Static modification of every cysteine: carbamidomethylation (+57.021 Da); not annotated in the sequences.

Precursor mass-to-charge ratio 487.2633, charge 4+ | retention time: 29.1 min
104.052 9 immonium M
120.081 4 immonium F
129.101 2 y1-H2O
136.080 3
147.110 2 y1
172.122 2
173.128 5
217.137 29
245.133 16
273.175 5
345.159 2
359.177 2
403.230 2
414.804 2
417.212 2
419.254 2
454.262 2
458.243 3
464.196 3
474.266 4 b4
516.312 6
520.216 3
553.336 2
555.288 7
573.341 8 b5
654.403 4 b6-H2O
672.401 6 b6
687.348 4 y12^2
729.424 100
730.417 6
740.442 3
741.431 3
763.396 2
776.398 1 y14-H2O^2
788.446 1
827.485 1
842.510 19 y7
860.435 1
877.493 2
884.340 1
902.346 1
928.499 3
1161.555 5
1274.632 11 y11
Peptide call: FKTPVVMGDEPDKEILK - 90%
Modified residues: none | Calculated monoisotopic mass: 1945.0231 Da | Cleavages seen: 5 of 16 | Measured neutral mass: 1945.024 Da | Residues whose order the peaks leave open: F1-P4, M7-E10, P11-L16

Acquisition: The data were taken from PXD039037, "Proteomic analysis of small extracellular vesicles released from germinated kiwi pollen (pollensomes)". The sample was prepared from Actinidia chinensis. Experimental condition: material: extracellular vesicles from pollen; treatment: germinated pollen; medium: germination medium (10% sucrose, boric acid, calcium nitrate). Protein cleavage by trypsin. For these measurements the instrument was TripleTOF 6600.